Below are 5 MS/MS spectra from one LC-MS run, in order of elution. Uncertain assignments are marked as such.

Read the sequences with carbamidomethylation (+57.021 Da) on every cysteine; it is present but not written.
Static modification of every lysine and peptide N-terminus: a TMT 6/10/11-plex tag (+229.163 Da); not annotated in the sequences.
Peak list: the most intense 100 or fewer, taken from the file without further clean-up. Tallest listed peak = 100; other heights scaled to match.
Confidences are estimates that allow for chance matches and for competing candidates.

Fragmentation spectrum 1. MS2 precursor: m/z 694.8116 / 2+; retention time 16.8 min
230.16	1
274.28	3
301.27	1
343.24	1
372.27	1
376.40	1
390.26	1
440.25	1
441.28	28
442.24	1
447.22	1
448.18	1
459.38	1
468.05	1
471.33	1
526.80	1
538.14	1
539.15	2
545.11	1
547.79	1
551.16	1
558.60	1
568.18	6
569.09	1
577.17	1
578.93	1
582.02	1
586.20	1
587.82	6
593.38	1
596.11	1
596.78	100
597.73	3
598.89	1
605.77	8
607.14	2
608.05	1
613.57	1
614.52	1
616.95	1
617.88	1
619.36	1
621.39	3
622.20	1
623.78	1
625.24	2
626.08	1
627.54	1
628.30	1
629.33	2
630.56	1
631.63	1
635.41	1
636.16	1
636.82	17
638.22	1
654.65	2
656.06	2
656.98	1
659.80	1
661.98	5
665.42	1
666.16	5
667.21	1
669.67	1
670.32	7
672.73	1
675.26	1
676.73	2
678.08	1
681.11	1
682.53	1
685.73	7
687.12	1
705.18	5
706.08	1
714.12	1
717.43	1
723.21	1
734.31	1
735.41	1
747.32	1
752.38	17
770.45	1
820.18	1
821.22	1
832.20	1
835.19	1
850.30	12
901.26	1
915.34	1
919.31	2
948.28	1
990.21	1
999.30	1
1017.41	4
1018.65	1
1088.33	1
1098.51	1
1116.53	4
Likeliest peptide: AAS[Phospho]PSPQS[Phospho]VR
ID confidence: 90%
Lower-ranked matches: AAS[Phospho]PS[Phospho]PQSVR [10%]
The fragments leave the site open.
Assignments (top candidate): y3 or b3-H3PO4 = 441.28, y7-H3PO4 = 752.38, y7 = 850.30, precursor-H2O++ = 685.73, y5-H3PO4 = 568.18, b5-H2O = 705.18, y5 = 666.16, b9-H3PO4 = 1116.53, y2 = 274.28, y5-H3PO4 iso1 = 569.09, y5 iso1 = 667.21, b5-H2O iso1 = 706.08

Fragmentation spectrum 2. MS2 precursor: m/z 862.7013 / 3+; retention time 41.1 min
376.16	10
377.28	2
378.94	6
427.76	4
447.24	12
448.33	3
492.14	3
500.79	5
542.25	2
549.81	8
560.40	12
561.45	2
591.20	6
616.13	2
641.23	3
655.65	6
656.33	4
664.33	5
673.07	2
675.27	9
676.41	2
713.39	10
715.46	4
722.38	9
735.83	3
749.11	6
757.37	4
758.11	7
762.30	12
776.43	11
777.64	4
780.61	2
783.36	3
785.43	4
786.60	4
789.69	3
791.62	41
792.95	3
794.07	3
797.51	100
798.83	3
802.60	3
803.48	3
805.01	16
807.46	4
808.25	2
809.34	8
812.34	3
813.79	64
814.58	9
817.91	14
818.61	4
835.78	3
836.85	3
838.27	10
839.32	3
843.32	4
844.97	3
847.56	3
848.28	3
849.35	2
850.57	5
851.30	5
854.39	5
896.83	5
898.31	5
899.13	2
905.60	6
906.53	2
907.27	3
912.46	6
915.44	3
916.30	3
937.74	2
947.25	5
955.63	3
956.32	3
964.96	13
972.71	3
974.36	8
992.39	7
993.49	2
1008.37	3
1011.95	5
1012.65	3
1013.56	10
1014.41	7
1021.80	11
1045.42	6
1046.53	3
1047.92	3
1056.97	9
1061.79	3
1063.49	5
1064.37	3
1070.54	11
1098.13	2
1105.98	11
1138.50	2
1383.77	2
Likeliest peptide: GRES[Phospho]DEDT[Phospho]EDASETDLAK
ID confidence: 99%
Assignments: b11++ = 797.51, y13-H3PO4++ = 817.91, b15-H3PO4++ = 964.96, b10++ = 762.30, y2 = 447.24, y3 = 560.40, b16-H3PO4++ = 1021.80, y5 = 776.43, b17++ = 1105.98, b16++ = 1070.54, b15++ = 1013.56, b10-H3PO4++ = 713.39, y1 = 376.16, b4-NH3 = 722.38, y4 = 675.27, b17-H3PO4++ = 1056.97, y7-H2O = 974.36, y7 = 992.39, b9-H3PO4++ = 655.65, b8-H3PO4++ = 591.20, b7-H3PO4++ = 500.79, b5 = 854.39, y2 iso1 = 448.33, b14-H3PO4++ = 907.27, b4-H3PO4 = 641.23, y4 iso1 = 676.41, y3 iso1 = 561.45, y1 iso1 = 377.28, y7 iso1 = 993.49, y3-H2O = 542.25

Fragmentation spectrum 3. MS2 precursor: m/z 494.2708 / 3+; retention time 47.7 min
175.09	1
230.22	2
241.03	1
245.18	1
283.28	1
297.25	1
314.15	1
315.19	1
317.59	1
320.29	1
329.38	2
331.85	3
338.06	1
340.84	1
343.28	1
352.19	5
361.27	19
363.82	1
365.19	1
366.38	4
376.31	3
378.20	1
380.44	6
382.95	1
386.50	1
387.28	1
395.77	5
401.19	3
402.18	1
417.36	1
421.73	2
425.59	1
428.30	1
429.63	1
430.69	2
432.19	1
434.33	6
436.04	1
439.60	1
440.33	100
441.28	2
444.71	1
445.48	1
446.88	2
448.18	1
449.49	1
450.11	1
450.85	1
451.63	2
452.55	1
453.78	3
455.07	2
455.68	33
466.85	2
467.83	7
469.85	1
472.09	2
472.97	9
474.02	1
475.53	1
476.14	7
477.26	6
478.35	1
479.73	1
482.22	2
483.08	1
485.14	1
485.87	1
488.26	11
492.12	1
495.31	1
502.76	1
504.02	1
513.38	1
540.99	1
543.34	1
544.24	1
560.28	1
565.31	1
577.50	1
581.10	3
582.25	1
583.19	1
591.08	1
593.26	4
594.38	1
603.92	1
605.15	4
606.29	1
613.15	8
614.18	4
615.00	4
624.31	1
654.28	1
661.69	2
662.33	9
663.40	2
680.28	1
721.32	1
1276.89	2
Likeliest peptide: LLHS[Phospho]PM[Oxidation]TK
ID confidence: 99%
Assignments: y4++ = 361.27, precursor-H2O+++ = 488.26, b4-H3PO4 = 662.33, y4-H2O++ = 352.19, y5-H3PO4++ = 395.77, b3 = 593.26, y1 = 376.31, b6-H3PO4++ = 453.78, b4-H3PO4++ = 331.85, b4-H3PO4 iso1 = 663.40, b3 iso1 = 594.38

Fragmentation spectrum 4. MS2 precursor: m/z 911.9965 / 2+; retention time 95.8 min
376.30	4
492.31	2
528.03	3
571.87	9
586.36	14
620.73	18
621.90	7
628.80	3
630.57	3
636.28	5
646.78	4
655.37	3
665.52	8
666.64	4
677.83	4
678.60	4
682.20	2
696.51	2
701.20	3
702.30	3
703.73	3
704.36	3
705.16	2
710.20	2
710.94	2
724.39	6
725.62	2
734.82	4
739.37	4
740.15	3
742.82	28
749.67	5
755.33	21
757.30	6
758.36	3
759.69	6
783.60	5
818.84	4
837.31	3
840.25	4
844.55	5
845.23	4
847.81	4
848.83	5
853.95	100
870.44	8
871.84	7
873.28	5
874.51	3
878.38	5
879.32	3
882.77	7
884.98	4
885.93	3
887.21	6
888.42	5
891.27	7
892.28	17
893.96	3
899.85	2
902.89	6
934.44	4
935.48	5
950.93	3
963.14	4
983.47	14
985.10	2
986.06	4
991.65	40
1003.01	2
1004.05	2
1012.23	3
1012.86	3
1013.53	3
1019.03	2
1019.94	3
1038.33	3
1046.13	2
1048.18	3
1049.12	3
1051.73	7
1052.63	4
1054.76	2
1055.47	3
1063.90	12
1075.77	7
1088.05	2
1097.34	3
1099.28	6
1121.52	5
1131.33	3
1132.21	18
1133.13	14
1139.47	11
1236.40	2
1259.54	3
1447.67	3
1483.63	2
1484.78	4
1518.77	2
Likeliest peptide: DFQHLISS[Phospho]PLK
ID confidence: 80%
Lower-ranked matches: DFQHLIS[Phospho]SPLK [20%]
The fragments leave the site open.
Assignments (top candidate): y3 = 586.36, b6 = 983.47, b8-H3PO4 = 1139.47, b5 = 870.44, b4 = 757.30, y6-H2O = 935.48, y1 = 376.30, b4-H2O = 739.37, b4 iso1 = 758.36, y4-H3PO4 = 655.37, b10 = 1447.67, b2 = 492.31

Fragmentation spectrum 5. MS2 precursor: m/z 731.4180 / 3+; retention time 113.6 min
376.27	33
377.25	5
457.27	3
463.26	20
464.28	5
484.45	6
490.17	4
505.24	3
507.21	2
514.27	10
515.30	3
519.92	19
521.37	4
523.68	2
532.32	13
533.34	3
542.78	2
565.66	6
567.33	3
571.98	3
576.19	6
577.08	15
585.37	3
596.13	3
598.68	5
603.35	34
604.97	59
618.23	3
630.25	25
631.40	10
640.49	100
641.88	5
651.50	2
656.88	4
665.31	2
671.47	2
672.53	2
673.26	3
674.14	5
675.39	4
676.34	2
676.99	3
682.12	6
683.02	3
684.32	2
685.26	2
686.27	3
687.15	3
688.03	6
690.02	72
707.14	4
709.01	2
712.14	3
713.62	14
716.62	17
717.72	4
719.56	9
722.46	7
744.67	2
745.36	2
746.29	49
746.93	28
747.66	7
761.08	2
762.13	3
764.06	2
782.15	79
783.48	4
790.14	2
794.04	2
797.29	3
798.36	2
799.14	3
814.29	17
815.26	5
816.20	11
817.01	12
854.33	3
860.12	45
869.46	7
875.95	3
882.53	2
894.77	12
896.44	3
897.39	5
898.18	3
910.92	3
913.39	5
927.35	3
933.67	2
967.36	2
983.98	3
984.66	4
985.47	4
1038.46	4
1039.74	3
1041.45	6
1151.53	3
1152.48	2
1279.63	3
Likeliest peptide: ILDPEGLALGAVIAS[Phospho]SK
ID confidence: 85%
Lower-ranked matches: ILDPEGLALGAVIASS[Phospho]K [10%]
The fragments leave the site open.
Assignments (top candidate): b11++ = 640.49, b14++ = 782.15, b12++ = 690.02, b10++ = 604.97, b13++ = 746.29, b16-H3PO4++ or y15-H2O++ = 860.12, y4-H3PO4 = 603.35, y1 = 376.27, y3 = 630.25, y2 = 463.26, b8++ = 519.92, y5 = 814.29, y3-H3PO4 = 532.32, b15-H3PO4++ = 816.20, y3 iso1 = 631.40, y8 = 1041.45, y5 iso1 = 815.26, y6 = 913.39, y2 iso1 = 464.28, y1 iso1 = 377.25, b8 = 1038.46, y3-H3PO4 iso1 = 533.34, b11 = 1279.63

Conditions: Derived from Homo sapiens. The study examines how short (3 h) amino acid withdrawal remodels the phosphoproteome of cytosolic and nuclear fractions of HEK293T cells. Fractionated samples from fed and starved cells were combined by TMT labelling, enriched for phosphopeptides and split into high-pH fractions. Cleavage enzyme: trypsin. Instrument used: Orbitrap Fusion Lumos. Fragmentation used: CID. MS2 resolution: low (0.5 m/z tolerance).